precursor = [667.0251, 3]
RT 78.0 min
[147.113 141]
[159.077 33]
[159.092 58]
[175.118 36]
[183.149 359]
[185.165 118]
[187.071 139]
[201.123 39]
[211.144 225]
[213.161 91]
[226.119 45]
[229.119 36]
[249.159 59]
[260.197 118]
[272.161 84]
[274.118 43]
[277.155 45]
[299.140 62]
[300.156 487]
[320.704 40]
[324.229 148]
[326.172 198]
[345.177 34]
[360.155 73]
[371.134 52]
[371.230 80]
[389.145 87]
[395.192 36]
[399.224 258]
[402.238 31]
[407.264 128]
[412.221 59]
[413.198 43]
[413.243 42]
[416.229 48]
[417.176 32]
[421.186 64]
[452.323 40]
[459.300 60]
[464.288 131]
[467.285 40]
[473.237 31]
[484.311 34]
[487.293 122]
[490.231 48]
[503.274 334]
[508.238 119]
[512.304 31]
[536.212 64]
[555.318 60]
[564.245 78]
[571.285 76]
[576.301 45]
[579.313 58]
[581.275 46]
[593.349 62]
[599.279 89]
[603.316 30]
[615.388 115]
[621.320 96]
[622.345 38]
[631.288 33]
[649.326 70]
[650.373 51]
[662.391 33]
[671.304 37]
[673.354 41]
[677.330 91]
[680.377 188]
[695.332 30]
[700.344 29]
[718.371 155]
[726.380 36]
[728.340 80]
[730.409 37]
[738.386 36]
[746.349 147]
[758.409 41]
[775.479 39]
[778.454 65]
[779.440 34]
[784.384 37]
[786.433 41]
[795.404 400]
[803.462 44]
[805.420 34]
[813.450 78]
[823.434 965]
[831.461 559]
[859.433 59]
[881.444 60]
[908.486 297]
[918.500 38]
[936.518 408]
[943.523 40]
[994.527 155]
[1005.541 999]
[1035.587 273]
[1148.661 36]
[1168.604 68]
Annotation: y1 +K (147.11), y2 +I (260.20), y3 +F (407.26), y4 +W (593.35), y5 +S (680.38), y6 +D (795.40), y7 +L (908.49), y8 +P (1005.54), y8^2 (503.27), y9 +Y (1168.60), b3 +TDK (345.18), b5 +PI (555.32), b7 +LY (831.46), b8 +Y (994.53), b7-H2O (813.45), a7 (803.46), int. PIL (324.23), int. PLD (326.17), int. DSW-H2O (371.13), int. DSW (389.15), int. SWF (421.19), int. KPIL (452.32), int. PILY (487.29), int. DSWF (536.21), int. PLDSW (599.28), int. PLDSWF (746.35), W immonium (159.09)
First choice: TDKPILYYPLDSWFIK - high
Modified residues: none | Elemental formula: C99H143N19O25 | Calculated mass: 1998.0503 Da | Intensity explained: 42% | Cleavages seen: 11 of 15 | Measured neutral mass: 1998.053 Da
Further peaks fit a co-eluting peptide: GEIVLPFDGFLK, charge 2, m/z 667.87; its peaks: b2 (187.07), b3 (300.16), b4 (399.22), y4 (464.29), y5 (579.31), y6 (726.38), y7 (823.43), y8 (936.52), y9 (1035.59)

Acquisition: Species sampled: Maribacter sp. MAR_2009_72. Experimental condition: strain: MAR_2009_72 (DSM 29384); material: cells; medium: HaHa_100V with 0.3 g/L casamino acids; treatment: galactose; dose: 2 g/L; time: harvest at OD600 0.25. Protease used: trypsin. MS2 spectra: HCD, acquired on Q Exactive HF.